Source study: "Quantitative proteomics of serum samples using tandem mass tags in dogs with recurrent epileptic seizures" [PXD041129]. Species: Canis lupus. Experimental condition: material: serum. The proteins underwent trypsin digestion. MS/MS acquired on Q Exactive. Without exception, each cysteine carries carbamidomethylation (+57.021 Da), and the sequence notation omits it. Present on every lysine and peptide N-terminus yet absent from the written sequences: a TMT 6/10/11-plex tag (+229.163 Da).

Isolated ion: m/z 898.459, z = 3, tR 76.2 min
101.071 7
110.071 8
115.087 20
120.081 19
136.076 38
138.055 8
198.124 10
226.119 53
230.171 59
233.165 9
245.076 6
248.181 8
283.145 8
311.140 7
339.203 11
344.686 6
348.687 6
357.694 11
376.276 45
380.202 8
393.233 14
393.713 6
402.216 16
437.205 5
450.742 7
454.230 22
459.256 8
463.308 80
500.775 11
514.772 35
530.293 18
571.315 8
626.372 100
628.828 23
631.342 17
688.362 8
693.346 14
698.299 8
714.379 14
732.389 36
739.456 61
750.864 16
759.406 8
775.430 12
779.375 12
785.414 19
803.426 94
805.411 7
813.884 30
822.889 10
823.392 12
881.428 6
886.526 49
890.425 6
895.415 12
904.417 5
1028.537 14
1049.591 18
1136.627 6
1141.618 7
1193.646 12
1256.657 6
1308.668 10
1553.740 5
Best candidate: YHTTAPQLDEDGSYFLYSK
Confidence in the match: 99%
Next best: none close
Explained intensity: 89%
Order taken from the database: none
Interpreted peaks: 101.071 immonium Q | 110.071 immonium H | 120.081 immonium F | 136.076 immonium Y | 198.124 PQ-CO internal | 226.119 PQ internal | 230.171 whole tag | 245.076 DE internal | 283.145 YF-CO internal | 311.140 YF internal | 339.203 PQL internal | 357.694 b4-H2O++ | 376.276 y1 | 393.233 b1 | 402.216 b5++ | 450.742 b6++ | 454.230 PQLD internal | 463.308 y2 | 514.772 b7++ | 530.293 b2 | 571.315 b8++ | 626.372 y3 | 628.828 b9++ | 631.342 b3 | 693.346 b10++ | 698.299 PQLDED internal | 714.379 b4-H2O | 732.389 b4 | 739.456 y4 | 750.864 b11++ | 775.430 a5 | 779.375 b12++ | 785.414 b5-H2O | 803.426 b5 | 813.884 b13-H2O++ | 822.889 b13++ | 823.392 b13++ iso1 | 886.526 y5 | 895.415 b14-H2O++ | 904.417 b14++ | 1028.537 b7 | 1049.591 y6 | 1136.627 y7 | 1141.618 b8 | 1193.646 y8 | 1256.657 b9 | 1308.668 y9